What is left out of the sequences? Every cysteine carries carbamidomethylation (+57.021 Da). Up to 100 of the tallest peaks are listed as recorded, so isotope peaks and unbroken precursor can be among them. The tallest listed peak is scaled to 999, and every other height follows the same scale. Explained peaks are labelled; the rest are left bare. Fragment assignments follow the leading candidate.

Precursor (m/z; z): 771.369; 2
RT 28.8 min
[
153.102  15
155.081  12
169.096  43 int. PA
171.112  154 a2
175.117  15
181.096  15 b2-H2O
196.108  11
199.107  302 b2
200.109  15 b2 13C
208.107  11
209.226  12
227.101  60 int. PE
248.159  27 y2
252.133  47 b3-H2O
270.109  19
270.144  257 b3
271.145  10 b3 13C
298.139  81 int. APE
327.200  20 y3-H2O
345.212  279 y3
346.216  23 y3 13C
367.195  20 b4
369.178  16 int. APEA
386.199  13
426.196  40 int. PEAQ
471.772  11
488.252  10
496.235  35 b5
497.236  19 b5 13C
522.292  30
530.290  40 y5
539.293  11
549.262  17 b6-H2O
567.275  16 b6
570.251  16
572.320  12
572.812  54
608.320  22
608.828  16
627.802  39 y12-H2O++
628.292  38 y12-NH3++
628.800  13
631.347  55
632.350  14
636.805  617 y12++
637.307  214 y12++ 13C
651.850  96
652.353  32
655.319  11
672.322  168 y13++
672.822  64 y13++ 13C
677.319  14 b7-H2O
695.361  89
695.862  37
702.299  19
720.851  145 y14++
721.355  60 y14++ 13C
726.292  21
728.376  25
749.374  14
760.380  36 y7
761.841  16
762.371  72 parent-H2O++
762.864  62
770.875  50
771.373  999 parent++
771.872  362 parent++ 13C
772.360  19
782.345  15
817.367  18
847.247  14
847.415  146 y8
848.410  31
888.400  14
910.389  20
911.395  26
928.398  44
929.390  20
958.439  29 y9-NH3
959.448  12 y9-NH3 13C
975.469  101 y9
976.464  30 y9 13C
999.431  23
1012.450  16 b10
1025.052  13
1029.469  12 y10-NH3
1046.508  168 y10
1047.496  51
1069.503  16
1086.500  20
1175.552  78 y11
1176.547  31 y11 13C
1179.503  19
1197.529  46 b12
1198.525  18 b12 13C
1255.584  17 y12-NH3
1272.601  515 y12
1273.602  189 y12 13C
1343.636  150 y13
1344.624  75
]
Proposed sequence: TPAPEAQSETGQPTK
Assignment confidence: 99%
PTMs: none; Chemical formula: C64H104N18O26; Monoisotopic mass: 1540.7369 Da; Share of listed intensity explained: 82%; Backbone bonds with an ion: 11 of 14; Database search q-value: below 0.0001; Neutral mass: 1540.723 Da

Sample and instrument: The origin of the sample is Cricetulus griseus. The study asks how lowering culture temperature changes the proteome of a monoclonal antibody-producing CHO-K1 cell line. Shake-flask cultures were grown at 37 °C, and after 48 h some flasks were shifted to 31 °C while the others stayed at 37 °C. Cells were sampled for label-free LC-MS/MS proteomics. Experimental condition: strain: CHO-K1 (monoclonal antibody producing); material: cells; medium: SFM-II; treatment: temperature shift to 31 °C. Enzymatic digestion was performed using trypsin. Measured on Orbitrap Eclipse (HCD).